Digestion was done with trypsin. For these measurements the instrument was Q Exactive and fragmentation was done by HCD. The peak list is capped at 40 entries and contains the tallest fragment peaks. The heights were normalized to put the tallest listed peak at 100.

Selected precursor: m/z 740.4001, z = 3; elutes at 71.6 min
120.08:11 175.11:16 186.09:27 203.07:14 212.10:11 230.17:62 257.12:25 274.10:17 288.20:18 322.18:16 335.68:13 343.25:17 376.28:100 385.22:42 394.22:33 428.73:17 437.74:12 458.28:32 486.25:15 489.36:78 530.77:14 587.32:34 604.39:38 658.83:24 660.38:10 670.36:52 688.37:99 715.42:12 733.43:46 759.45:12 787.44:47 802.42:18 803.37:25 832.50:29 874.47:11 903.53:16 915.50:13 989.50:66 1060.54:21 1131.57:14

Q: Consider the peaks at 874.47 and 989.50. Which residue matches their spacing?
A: The residue mass of aspartate (D) is 115.03, which matches the gap of 115.03.

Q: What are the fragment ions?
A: [(376.28, "y1"), (489.36, "y2"), (604.39, "y3"), (733.43, "y4"), (832.50, "y5"), (903.53, "y6"), (343.25, "b1"), (458.28, "b2"), (587.32, "b3"), (688.37, "b4"), (787.44, "b5"), (874.47, "b6"), (989.50, "b7"), (1060.54, "b8"), (1131.57, "b9"), (715.42, "y4-H2O"), (670.36, "b4-H2O"), (660.38, "a4"), (759.45, "a5"), (186.09, "internal AN"), (203.07, "internal SD"), (257.12, "internal AAN"), (274.10, "internal SDA"), (230.17, "intact tag")]

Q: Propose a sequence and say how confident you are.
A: (tmt)-IDETVSDAANAAVEDIK(tmt) (almost certain)

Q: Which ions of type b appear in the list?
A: b1, b2, b3, b4, b5, b6, b7, b8 and b9.

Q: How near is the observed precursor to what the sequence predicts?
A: The error is +2.3 ppm relative to the theoretical m/z of 740.3984.

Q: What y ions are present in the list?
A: y1, y2, y3, y4, y5 and y6.